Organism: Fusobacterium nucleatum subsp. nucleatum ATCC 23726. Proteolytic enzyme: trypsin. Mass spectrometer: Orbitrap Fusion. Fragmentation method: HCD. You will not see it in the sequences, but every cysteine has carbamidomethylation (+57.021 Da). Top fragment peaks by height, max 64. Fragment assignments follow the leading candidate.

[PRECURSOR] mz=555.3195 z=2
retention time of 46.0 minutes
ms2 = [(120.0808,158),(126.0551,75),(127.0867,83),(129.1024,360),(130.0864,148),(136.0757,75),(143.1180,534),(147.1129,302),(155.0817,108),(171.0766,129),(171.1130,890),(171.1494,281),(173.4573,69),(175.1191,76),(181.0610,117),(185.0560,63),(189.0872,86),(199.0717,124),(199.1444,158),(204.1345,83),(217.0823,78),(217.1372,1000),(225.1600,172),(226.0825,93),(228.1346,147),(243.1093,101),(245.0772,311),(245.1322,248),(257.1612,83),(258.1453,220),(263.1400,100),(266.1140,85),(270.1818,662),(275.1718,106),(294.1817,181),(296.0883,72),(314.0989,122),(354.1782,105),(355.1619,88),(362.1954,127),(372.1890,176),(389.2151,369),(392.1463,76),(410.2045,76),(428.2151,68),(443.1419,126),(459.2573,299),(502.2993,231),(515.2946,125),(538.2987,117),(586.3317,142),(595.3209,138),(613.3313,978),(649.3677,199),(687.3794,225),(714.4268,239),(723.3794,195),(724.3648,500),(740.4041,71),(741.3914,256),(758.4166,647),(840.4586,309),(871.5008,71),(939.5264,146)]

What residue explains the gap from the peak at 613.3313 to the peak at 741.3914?
Measured gap 128.0601 versus residue mass 128.0586: a match to glutamine (Q).

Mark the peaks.
  147.1129 y1
  204.1345 y2
  459.2573 y5
  613.3313 y7
  741.3914 y8
  840.4586 y9
  939.5264 y10
  171.1130 b2
  270.1818 b3
  129.1024 y1-18
  130.0864 y1-17
  538.2987 y6-18
  595.3209 y7-18
  723.3794 y8-18
  724.3648 y8-17
  362.1954 y8-18(2+)
  143.1180 a2
  127.0867 int. GP-28
  155.0817 int. GP
  171.1494 int. VV-28
  199.1444 int. VV
  228.1346 int. VQ
  410.2045 int. PPGTG

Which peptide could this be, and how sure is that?
AVVVQGPPGTGK
How sure: 99%

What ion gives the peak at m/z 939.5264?
The m/z 939.5264 peak is y10, meaning the last 10 residues (VVQGPPGTGK), charge 1+.

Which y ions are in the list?
y1, y2, y5, y7, y8, y9 and y10.

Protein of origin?
Disulfide isomerase (HMPREF0397_0026, D5R9Z1), residues 361 to 372.

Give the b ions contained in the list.
b2 and b3.